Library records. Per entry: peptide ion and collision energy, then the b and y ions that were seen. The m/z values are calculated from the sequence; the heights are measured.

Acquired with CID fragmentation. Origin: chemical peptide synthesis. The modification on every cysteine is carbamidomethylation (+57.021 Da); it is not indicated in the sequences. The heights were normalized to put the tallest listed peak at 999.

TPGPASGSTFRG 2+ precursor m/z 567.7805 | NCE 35
199.108 = 60 <b2> / 232.140 = 10 <y2> / 256.129 = 60 <b3> / 312.659 = 50 <y6^2> / 353.182 = 10 <b4> /
379.209 = 40 <y3> / 391.693 = 10 <y8^2> / 424.219 = 30 <b5> / 440.220 = 270 <y9^2> / 468.730 = 689 <y10^2> /
480.257 = 100 <y4> / 511.251 = 50 <b6> / 517.257 = 999 <y11^2> / 530.265 = 110 <b11^2> / 624.310 = 490 <y6> /
711.342 = 519 <y7> / 782.379 = 220 <y8> / 879.432 = 260 <y9> / 903.421 = 30 <b10> / 936.453 = 460 <y10>

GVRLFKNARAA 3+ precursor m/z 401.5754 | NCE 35
157.097 = 30 <b2> / 213.645 = 20 <b4^2> / 251.640 = 70 <y5^2> / 287.179 = 30 <b5^2> / 313.198 = 70 <b3> /
315.688 = 70 <y6^2> / 317.193 = 60 <y3> / 351.227 = 140 <b6^2> / 388.230 = 360 <y4> / 389.222 = 110 <y7^2> /
408.248 = 50 <b7^2> / 426.282 = 80 <b4> / 443.767 = 30 <b8^2> / 445.764 = 30 <y8^2> / 502.273 = 999 <y5> /
521.817 = 10 <b9^2> / 523.815 = 90 <y9^2> / 557.336 = 20 <b10^2> / 573.351 = 719 <b5> / 630.368 = 70 <y6> /
701.446 = 160 <b6>

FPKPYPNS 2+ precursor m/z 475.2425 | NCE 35
220.093 = 51 <y2> / 245.128 = 128 <b2> / 317.146 = 487 <y3> / 353.182 = 51 <y6^2> / 365.700 = 333 <b6^2> /
373.223 = 141 <b3> / 401.708 = 679 <y7^2> / 422.721 = 999 <b7^2> / 577.262 = 205 <y5> / 633.340 = 640 <b5> /
705.357 = 256 <y6> / 730.392 = 243 <b6> / 802.409 = 102 <y7> / 844.435 = 128 <b7>

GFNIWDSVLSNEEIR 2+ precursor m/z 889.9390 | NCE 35
288.203 = 40 <y2> / 319.140 = 60 <b3> / 417.246 = 60 <y3> / 432.224 = 110 <b4> / 546.288 = 100 <y4> /
618.303 = 140 <b5> / 660.331 = 330 <y5> / 674.331 = 20 <y11^2> / 730.873 = 40 <y12^2> / 733.330 = 100 <b6> /
747.363 = 999 <y6> / 787.894 = 30 <y13^2> / 820.362 = 70 <b7> / 860.447 = 879 <y7> / 861.428 = 230 <y14^2> /
919.431 = 220 <b8> / 959.516 = 160 <y8> / 1032.515 = 360 <b9> / 1046.548 = 320 <y9> / 1119.547 = 140 <b10> /
1161.575 = 440 <y10> / 1233.590 = 30 <b11> / 1347.654 = 500 <y11> / 1362.632 = 50 <b12> / 1460.738 = 40 <y12> /
1491.675 = 40 <b13> / 1604.759 = 80 <b14>